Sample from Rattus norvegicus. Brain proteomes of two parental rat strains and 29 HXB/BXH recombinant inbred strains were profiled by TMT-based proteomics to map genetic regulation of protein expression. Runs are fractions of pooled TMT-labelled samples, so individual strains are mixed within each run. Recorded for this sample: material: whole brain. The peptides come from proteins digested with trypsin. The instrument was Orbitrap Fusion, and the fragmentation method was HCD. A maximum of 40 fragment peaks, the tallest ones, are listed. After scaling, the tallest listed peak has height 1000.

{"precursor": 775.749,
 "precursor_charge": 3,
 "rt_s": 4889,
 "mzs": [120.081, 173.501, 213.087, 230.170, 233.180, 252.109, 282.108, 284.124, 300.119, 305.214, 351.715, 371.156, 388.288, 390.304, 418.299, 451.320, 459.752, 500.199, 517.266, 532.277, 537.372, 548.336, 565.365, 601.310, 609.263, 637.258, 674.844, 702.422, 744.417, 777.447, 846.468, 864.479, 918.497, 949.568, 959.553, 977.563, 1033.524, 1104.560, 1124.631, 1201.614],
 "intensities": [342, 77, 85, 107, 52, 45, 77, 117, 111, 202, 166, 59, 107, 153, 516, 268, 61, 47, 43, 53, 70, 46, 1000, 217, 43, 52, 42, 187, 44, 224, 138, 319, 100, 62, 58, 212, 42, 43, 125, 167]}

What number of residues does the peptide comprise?
Number of residues: 15.

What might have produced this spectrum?
(tmtpro)-LFPDSLFPADSEHNK(tmtpro), probability 99%

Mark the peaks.
- y1, 451.320
- y3, 702.422
- y3 2+, 351.715
- y5, 918.497
- y5 2+, 459.752
- y6, 1033.524
- y6 2+, 517.266
- y7, 1104.560
- y8, 1201.614
- y8 2+, 601.310
- y9 2+, 674.844
- b1, 418.299
- b2, 565.365
- b4, 777.447
- b5, 864.479
- b6, 977.563
- b7, 1124.631
- y2-NH3, 548.336
- b5-H2O, 846.468
- b6-H2O, 959.553
- a1, 390.304
- a2, 537.372
- a6, 949.568
- int PD, 213.087
- int HN, 252.109
- int PDS-H2O, 282.108
- int PAD, 284.124
- int PDS, 300.119
- int PADS, 371.156
- int PADSE, 500.199
- int PADSEH, 637.258
- Imm-F, 120.081
- intact tag, 305.214

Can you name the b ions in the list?
b1, b2, b4, b5, b6 and b7.

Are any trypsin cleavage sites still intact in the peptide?
It has none.

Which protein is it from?
Mitogen-activated protein kinase 10 (Mapk10, P49187), residues 312 to 326.